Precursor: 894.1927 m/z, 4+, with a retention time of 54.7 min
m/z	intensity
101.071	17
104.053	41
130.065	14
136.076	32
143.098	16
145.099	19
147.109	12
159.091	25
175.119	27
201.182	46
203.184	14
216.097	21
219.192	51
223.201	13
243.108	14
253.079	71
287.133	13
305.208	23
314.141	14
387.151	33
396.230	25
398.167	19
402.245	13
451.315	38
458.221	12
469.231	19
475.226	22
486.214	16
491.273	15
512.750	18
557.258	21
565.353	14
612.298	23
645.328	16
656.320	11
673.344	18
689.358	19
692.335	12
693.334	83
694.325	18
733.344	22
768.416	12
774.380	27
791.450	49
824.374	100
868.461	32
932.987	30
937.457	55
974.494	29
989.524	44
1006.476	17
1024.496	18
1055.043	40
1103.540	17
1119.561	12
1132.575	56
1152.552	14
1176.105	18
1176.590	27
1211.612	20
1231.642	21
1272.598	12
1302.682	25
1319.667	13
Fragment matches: 175.119 y1, 402.245 y3, 645.328 y5, 774.380 y6, 974.494 y8, 1103.540 y9, 768.416 y10++, 868.461 y12++, 932.987 y13++, 989.524 y14++, 1055.043 y15++, 1176.105 y17++, 1211.612 y18++, 491.273 b2, 693.334 b4, 824.374 b5, 937.457 b6, 1024.496 b7, 1152.552 b8, 1006.476 b7-H2O, 216.097 SQ internal, 243.108 NQ internal, 287.133 SQA internal, 101.071 imm(Q), 104.053 imm(M)
Peptide call: (itraq8)-GESDMLSQANQMLEAEK(itraq8)ESLENEVQR [0.99]
Modifications: an iTRAQ 8-plex tag on the N-terminus and an iTRAQ 8-plex tag on K17 | Share of listed intensity explained: 44% | Residues whose order the peaks leave open: G1-E2, S3-D4, N10-Q11, A15-E16, S19-L20, N22-E23, V24-Q25

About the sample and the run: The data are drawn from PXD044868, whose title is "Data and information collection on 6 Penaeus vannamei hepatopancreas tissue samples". Species sampled: Penaeus vannamei. Peptides were produced with trypsin as the protease. Mass spectrometer: Q Exactive HF.